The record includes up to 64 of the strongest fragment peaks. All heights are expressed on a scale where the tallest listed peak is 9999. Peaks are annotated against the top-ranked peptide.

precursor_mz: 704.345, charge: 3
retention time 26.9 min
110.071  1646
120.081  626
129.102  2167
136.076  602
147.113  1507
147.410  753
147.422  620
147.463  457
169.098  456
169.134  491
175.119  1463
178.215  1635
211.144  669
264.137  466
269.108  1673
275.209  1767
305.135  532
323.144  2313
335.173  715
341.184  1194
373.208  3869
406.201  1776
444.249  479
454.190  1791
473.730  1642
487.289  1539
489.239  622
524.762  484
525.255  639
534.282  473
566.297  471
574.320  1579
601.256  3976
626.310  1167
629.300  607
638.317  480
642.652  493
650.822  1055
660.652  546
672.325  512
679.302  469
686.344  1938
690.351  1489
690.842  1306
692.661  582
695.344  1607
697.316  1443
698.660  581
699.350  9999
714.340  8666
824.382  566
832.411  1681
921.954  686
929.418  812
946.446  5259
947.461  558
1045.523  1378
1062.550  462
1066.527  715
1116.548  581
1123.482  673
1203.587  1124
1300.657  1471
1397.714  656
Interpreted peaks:
y1 147.113
y2 275.209
y4 487.289
y5 574.320
y7 832.411
y8 946.446
y8(2+) 473.730
y9 1045.523
y10 1116.548
y11 1203.587
y12 1300.657
y12(2+) 650.822
y13 1397.714
y13(2+) 699.350
y17(3+) 642.652
b3 323.144
b4 454.190
b5 601.256
b6 714.340
b7(2+) 406.201
b10 1066.527
y1-H2O 129.102
y3-NH3 373.208
y6-NH3 686.344
y8-NH3 929.418
y13-H2O(2+) 690.351
y13-NH3(2+) 690.842
b3-H2O 305.135
b6-NH3 697.316
b9-H2O(2+) 489.239
b10-H2O(2+) 524.762
b10-NH3(2+) 525.255
parent-NH3(3+) 698.660
internal-IP 211.144
internal-HM 269.108
internal-PDK 341.184
internal-PPSAVN 566.297
imm H 110.071
imm F 120.081
y8 isotope 947.461
Match: ANHMFIPPSAVNEESPDKK
Confidence in the match: confident
Chemical formula: C92H143N25O30S; Calculated mass: 2110.0153 Da; Share of listed intensity explained: 81%; Bond coverage: 15 of 18; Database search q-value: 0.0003

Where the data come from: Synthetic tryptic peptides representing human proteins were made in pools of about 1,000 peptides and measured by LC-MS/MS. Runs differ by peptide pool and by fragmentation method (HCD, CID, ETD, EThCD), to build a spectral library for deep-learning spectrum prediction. Sample conditions: run type: standard; material: synthetic tryptic peptide pool. Fragmentation: HCD; instrument: Orbitrap Fusion ETD. Material: synthetic peptides.